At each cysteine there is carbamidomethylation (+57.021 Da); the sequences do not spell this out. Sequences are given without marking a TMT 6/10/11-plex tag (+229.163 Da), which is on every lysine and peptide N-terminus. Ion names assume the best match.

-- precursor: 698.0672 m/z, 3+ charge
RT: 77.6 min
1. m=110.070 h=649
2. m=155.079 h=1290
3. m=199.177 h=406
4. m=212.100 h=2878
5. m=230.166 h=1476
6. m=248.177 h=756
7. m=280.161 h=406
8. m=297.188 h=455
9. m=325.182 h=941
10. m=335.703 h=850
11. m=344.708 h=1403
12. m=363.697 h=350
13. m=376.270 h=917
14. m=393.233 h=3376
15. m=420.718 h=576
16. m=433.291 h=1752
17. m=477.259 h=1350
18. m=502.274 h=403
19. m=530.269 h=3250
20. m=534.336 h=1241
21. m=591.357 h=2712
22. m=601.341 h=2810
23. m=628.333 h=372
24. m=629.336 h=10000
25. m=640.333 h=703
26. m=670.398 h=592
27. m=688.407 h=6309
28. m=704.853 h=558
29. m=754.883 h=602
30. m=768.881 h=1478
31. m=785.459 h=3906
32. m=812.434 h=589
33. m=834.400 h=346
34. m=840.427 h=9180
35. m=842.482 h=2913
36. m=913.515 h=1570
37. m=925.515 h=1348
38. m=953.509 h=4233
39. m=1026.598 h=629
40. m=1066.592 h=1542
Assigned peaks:
- y1, 376.270
- y2, 433.291
- y3, 534.336
- y4, 591.357
- y5, 688.407
- y5(2+), 344.708
- y6, 785.459
- y6(2+), 393.233
- y7, 842.482
- y8, 913.515
- y9, 1026.598
- b3, 530.269
- b4, 629.336
- b6, 840.427
- b7, 953.509
- b8, 1066.592
- y5-H2O, 670.398
- y5-H2O(2+), 335.703
- a3, 502.274
- a4, 601.341
- a6, 812.434
- a7, 925.515
- internal GP, 155.079
- internal PN, 212.100
- internal PNI, 325.182
- whole tag, 230.166
Possible identities: {"EGNVPNIIIAGPPGTGK": "99%"}
Monoisotopic mass: 2091.2094 Da | Precursor mass error: -14.1 ppm | Matched intensity: 88% | Backbone bonds with an ion: 13 of 16 | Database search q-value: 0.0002 | Protein match: Replication factor C subunit 2 (Rfc2, Q9WUK4) | Location: 61-77 | Measured neutral mass: 2091.180 Da | Order not fixed by the main ion series: E1-N3, P5-N6

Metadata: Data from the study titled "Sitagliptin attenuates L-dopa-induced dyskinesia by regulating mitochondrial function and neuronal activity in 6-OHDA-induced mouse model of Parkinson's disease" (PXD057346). The sample was sourced from Mus musculus. Experimental condition: run type: fraction series; material: striatum; mixed conditions: vehicle + L-dopa and sitagliptin + L-dopa; fraction: fraction 07. Digested with trypsin. Which instrument and fragmentation? Orbitrap Exploris 240 and HCD.